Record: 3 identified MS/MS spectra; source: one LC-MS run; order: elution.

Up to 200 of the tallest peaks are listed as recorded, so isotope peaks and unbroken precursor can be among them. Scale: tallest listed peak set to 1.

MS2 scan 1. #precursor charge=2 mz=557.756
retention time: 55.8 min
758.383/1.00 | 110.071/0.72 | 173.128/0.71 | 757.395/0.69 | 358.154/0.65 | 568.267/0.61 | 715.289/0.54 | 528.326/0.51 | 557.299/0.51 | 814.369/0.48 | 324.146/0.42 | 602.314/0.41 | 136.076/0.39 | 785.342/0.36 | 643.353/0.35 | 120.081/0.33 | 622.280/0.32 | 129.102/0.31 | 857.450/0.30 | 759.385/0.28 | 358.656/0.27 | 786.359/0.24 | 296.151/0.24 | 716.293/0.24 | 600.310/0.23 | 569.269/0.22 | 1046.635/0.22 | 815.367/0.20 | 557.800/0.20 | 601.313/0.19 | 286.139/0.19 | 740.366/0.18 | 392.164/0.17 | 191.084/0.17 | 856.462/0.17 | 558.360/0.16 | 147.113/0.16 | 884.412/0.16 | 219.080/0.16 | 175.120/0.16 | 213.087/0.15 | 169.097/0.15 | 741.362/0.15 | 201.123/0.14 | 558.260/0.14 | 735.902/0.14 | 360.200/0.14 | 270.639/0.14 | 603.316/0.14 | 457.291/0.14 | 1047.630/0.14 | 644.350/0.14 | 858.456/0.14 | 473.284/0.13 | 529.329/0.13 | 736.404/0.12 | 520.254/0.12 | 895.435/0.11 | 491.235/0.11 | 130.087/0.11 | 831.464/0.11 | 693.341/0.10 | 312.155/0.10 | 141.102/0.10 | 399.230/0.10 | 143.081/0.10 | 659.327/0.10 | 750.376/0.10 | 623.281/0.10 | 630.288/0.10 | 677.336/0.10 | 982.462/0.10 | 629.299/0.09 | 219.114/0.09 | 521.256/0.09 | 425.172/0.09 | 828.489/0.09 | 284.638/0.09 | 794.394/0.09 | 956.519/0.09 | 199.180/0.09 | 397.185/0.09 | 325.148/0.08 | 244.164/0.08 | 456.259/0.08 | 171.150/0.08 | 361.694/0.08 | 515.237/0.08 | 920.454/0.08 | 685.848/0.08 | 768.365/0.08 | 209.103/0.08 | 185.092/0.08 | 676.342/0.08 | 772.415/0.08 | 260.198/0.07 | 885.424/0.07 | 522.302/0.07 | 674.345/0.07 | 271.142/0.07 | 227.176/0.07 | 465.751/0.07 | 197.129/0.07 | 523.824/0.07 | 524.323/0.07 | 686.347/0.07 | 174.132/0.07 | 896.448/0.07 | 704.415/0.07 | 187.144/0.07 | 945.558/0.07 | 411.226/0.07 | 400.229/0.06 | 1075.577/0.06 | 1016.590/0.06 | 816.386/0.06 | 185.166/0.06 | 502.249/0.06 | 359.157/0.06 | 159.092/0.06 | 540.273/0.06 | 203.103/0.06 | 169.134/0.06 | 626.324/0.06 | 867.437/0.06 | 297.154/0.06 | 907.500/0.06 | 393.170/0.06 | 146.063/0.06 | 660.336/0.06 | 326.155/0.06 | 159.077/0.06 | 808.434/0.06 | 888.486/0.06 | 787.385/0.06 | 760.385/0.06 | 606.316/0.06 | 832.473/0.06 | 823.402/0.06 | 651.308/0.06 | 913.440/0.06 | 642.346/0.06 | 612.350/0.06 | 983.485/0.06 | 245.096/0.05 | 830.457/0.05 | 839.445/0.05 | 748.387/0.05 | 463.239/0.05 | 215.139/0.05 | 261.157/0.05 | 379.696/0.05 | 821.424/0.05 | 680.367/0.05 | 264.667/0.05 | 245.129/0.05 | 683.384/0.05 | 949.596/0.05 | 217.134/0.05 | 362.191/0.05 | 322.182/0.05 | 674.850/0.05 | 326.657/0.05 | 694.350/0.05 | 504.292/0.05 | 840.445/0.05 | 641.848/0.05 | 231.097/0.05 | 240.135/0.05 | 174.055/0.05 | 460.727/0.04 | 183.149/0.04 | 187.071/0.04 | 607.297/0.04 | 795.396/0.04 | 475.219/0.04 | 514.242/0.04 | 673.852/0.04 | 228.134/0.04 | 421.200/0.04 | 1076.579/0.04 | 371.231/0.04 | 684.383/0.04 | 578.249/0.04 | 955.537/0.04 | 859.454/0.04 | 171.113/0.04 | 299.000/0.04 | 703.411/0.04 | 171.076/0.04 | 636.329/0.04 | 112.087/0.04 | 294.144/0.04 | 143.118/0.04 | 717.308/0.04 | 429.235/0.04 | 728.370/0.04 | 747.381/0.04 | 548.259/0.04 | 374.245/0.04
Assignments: 175.120 is y1+ +R | 360.200 is y3+ +GQ | 473.284 is y4+ +I | 622.280 is y5+ +C(mmts) | 785.342 is y6+ +Y | 884.412 is y7+ +V | 231.097 is b2+ +ET | 456.259 is y4-NH3+ | 213.087 is b2-H2O+ | 312.155 is b3-H2O+ | 475.219 is b4-H2O+ | 203.103 is a2+ | 112.087 is imm R-NH3 | 136.076 is imm Y | 623.281 is y5+ M+1
Peptide matches:
1. ETVYC(mmts)IGQR (90%)
Modifications: methylthio (MMTS) blocking on C5; Share of listed intensity explained: 9%; Stretches of unproven order: E1-T2, G7-Q8

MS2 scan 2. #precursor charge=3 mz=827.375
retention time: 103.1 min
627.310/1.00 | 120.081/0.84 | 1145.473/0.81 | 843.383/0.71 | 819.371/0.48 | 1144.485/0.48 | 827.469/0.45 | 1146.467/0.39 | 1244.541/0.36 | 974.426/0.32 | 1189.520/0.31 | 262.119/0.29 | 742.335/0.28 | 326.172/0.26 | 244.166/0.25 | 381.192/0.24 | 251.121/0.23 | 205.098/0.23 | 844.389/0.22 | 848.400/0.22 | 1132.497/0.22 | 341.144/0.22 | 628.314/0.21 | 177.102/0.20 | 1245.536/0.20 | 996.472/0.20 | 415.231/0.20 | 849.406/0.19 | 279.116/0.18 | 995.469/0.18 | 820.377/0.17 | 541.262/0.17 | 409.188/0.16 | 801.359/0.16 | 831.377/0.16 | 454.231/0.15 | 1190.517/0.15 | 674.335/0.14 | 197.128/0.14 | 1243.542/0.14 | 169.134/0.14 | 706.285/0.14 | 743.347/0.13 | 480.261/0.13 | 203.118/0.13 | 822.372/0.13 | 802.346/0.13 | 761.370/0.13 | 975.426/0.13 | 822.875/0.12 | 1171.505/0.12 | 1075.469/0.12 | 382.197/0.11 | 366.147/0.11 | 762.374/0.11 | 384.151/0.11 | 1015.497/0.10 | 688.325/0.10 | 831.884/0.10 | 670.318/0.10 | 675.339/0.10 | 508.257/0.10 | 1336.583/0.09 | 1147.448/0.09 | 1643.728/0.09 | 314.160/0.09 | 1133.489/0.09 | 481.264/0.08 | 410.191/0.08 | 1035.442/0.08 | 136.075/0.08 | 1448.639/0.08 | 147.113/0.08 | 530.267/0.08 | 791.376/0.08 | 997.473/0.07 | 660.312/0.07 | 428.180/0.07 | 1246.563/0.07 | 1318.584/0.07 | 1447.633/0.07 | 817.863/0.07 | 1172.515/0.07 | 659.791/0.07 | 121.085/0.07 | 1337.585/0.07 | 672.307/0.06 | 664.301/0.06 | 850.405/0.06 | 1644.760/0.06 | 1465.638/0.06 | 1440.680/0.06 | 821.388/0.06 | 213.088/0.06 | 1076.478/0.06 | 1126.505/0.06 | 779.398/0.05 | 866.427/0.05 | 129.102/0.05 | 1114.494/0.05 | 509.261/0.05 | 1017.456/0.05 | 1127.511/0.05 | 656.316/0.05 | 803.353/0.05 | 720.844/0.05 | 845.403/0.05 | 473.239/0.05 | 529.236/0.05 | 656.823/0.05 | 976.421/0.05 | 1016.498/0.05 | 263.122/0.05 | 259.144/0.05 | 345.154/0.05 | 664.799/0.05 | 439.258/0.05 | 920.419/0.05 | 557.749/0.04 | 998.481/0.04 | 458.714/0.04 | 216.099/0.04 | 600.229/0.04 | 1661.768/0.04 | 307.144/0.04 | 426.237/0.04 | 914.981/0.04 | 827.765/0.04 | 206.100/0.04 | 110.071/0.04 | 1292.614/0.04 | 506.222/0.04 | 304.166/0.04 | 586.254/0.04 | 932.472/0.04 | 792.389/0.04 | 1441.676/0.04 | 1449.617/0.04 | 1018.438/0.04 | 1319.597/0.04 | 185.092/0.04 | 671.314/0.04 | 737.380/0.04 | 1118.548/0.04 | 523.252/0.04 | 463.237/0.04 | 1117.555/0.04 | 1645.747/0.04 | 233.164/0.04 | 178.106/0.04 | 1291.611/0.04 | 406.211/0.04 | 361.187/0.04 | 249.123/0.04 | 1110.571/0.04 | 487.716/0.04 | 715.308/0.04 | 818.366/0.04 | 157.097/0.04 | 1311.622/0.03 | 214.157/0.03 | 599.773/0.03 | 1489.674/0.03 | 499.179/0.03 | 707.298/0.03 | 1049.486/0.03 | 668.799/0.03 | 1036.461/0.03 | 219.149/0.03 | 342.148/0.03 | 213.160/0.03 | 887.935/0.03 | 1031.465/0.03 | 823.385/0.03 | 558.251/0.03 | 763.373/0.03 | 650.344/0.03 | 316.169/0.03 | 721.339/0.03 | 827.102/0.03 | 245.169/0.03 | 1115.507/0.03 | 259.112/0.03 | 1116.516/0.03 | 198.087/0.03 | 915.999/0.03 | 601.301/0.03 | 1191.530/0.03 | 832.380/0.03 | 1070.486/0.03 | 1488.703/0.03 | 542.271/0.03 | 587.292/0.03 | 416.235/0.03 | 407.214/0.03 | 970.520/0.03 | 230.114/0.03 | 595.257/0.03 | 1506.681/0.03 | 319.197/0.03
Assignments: 147.113 is y1+ +K | 244.166 is y2+ +P | 415.231 is y4+ +GN | 627.310 is y6+ +PD | 314.160 is y6++ | 742.335 is y7+ +D | 843.383 is y8+ +T | 974.426 is y9+ +M | 487.716 is y9++ | 1075.469 is y10+ +T | 1132.497 is y11+ +G | 1189.520 is y12+ +G | 595.257 is y12++ | 1336.583 is y13+ +F | 668.799 is y13++ | 1465.638 is y14+ +E | 1661.768 is y16+ +PV | 831.377 is y16++ | 279.116 is b2+ +FM | 366.147 is b3+ +S | 706.285 is b6+ +PDQ | 819.371 is b7+ +L | 1015.497 is b9+ +PV | 1291.611 is b11+ +EF | 1506.681 is b14+ +GGT | 129.102 is y1-H2O+ | 529.236 is y10-H2O++ | 1114.494 is y11-H2O+ | 557.749 is y11-H2O++ | 1171.505 is y12-H2O+ | 586.254 is y12-H2O++ | 1318.584 is y13-H2O+ | 659.791 is y13-H2O++ | 1447.633 is y14-H2O+ | 1643.728 is y16-H2O+ | 822.372 is y16-H2O++ | 1049.486 is y20-NH3++ | 801.359 is b7-H2O+ | 802.346 is b7-NH3+ | 1488.703 is b14-H2O+ | 1489.674 is b14-NH3+ | 251.121 is a2+ | 791.376 is a7+ | 157.097 is int. SP-CO | 169.134 is int. PV-CO | 185.092 is int. SP | 197.128 is int. PV | 198.087 is int. GGT-H2O | 213.088 is int. PD | 216.099 is int. GGT | 326.172 is int. PVE | 341.144 is int. PDQ | 384.151 is int. PDGN | 428.180 is int. SPDQ | 439.258 is int. LPVE | 454.231 is int. PDQL | 473.239 is int. PVEF | 120.081 is imm F | 121.085 is imm F M+1 | 245.169 is y2+ M+1 | 342.148 is int. PDQ M+1 | 416.235 is y4+ M+1 | 558.251 is y11-H2O++ M+1 | 628.314 is y6+ M+1 | 803.353 is b7-NH3+ M+1 | 820.377 is b7+ M+1 | 822.875 is y16-H2O++ M+1 | 823.385 is y16-H2O++ M+2 | 831.884 is y16++ M+1 | 832.380 is y16++ M+2 | 844.389 is y8+ M+1 | 975.426 is y9+ M+1 | 976.421 is y9+ M+2 | 1016.498 is b9+ M+1 | 1076.478 is y10+ M+1 | 1172.515 is y12-H2O+ M+1 | 1190.517 is y12+ M+1 | 1191.530 is y12+ M+2 | 1292.614 is b11+ M+1 | 1319.597 is y13-H2O+ M+1 | 1337.585 is y13+ M+1 | 1448.639 is y14-H2O+ M+1
Peptide matches:
1. FMSPDQLPVEFGGTMTDPDGNPK (99%)
Modifications: none; Share of listed intensity explained: 51%; Stretches of unproven order: F1-M2, P4-Q6, P8-V9, P18-D19, G20-N21
Probably co-isolated: GFGFVC(mmts)FSSPEEATK/2 at m/z 826.36, with 205.098 is b2+ | 262.119 is b3+ | 319.197 is y3+ | 409.188 is b4+ | 508.257 is b5+ | 674.335 is y6+ | 761.370 is y7+ | 848.400 is y8+ | 995.469 is y9+ | 1243.542 is y11+

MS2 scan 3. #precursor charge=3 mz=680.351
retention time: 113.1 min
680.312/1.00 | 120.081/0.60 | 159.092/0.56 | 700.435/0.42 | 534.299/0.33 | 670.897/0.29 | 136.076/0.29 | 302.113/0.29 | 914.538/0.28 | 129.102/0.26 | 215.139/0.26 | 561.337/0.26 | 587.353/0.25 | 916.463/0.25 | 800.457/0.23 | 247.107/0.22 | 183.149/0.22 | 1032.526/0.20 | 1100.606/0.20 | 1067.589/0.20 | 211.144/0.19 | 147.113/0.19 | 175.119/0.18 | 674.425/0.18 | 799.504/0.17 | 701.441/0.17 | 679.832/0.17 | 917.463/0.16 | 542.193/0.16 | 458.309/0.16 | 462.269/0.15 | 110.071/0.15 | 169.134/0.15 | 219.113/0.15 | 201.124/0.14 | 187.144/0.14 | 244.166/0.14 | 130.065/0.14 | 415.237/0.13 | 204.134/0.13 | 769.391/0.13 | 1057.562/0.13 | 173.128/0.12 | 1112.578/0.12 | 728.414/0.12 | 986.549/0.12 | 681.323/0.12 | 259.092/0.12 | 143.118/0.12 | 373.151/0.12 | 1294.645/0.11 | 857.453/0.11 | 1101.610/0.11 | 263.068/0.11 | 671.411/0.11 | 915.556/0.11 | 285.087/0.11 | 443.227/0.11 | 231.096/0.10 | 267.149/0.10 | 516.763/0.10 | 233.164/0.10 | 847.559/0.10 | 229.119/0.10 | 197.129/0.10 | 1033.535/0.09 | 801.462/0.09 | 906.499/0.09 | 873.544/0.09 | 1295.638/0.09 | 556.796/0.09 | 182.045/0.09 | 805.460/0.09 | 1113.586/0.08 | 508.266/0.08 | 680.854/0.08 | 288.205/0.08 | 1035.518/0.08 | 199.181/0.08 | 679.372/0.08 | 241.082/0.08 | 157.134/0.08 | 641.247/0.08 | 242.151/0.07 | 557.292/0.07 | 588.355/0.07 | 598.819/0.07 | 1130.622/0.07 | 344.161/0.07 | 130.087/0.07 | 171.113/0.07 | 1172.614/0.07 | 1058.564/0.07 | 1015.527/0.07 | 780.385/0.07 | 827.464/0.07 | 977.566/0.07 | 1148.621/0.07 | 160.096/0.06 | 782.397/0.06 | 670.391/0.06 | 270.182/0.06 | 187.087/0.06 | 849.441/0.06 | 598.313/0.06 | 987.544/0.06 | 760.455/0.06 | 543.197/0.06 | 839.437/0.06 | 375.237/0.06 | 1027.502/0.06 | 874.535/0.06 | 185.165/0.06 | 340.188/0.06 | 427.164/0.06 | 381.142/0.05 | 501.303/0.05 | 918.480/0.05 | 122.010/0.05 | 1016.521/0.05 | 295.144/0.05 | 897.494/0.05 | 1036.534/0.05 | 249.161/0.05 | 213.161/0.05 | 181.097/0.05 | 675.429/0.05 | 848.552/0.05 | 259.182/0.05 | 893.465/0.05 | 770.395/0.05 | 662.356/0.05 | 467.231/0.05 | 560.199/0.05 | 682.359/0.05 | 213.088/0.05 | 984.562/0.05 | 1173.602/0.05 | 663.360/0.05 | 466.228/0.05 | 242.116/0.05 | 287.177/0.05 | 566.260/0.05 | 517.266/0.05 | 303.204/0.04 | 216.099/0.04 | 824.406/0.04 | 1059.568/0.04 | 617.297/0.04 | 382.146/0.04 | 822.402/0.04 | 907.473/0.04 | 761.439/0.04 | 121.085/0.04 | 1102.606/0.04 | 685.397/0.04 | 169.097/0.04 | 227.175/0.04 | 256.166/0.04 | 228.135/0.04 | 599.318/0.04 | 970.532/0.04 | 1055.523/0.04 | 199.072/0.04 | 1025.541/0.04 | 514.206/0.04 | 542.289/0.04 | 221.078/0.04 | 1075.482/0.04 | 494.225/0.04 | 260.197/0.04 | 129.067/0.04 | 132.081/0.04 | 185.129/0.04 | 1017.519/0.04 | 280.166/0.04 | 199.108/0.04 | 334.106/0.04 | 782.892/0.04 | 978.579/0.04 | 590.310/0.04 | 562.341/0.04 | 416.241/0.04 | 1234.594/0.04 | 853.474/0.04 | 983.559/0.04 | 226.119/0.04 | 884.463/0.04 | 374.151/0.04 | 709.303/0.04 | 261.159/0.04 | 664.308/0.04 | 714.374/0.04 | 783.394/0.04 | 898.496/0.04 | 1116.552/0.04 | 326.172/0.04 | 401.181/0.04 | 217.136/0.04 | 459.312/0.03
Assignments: 175.119 is y1+ +R | 288.205 is y2+ +L | 375.237 is y3+ +S | 462.269 is y4+ +S | 561.337 is y5+ +V | 674.425 is y6+ +L | 805.460 is y7+ +M | 906.499 is y8+ +T | 1055.523 is y9+ +C(mmts) | 1294.645 is y12+ +PAA | 853.474 is y16++ | 263.068 is b2+ +DM(ox) | 334.106 is b3+ +A | 617.297 is b6+ +GLL | 199.072 is b2-CH4SO+ | 780.385 is b15-H2O++ | 562.341 is y5+ M+1 | 675.429 is y6+ M+1 | 1295.638 is y12+ M+1
Peptide matches:
1. DM(ox)AGLLKPAAC(mmts)TMLVSSLR (90%)
Modifications: oxidation on M2 and methylthio (MMTS) blocking on C11; Share of listed intensity explained: 9%; Stretches of unproven order: D1-M2, G4-L6, P8-A10

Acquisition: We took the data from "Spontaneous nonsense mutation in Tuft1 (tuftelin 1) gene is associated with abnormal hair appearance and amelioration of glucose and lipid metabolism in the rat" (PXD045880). Source organism: Rattus norvegicus. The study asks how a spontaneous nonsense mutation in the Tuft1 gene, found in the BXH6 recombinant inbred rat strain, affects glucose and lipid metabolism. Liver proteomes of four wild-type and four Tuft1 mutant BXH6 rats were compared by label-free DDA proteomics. Recorded for this sample: strain: BXH6 recombinant inbred; material: liver; genotype: wild type. Cleaved with trypsin. Recorded with HCD fragmentation (instrument: Orbitrap Exploris 480).